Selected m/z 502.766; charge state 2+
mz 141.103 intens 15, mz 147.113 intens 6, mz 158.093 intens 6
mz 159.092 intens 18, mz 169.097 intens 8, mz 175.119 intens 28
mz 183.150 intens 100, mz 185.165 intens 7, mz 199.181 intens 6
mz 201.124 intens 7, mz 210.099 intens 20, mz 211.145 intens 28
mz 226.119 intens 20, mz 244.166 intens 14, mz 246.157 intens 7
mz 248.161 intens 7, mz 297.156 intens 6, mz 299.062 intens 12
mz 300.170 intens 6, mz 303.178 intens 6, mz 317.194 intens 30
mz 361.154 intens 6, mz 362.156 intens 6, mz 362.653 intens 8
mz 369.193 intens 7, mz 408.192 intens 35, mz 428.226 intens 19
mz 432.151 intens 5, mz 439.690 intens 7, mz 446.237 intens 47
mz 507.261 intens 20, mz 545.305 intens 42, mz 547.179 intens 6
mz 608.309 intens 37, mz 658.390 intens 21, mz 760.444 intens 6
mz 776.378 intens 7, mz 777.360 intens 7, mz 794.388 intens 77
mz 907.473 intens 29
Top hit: PLWTVC[Carbamidomethyl]TK
Match probability: 99%
PTMs: carbamidomethylation on C6 | Chemical formula: C46H73N11O12S | Calculated monoisotopic mass: 1003.5161 Da | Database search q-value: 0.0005 | Species: Mus musculus | Measured neutral mass: 1003.517 Da | Order not shown by the fragments: none
Labelled peaks: a2 183.150, y6 794.388, y5 608.309, y3 408.192, y7 907.473, b2 211.145, y4 507.261, W immonium 159.092, y6-NH3 777.360, y6-H2O 776.378, internal TV 201.124, y2 248.161, internal LW 300.170, internal TVC[Carbamidomethyl] 361.154, y1 147.113

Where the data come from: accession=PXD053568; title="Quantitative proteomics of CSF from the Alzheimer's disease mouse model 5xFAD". The sample was prepared from Mus musculus. The sample: material: cerebrospinal fluid. Digestion of the proteins employed trypsin. Instrument used: Q Exactive HF. Fragmentation used: HCD.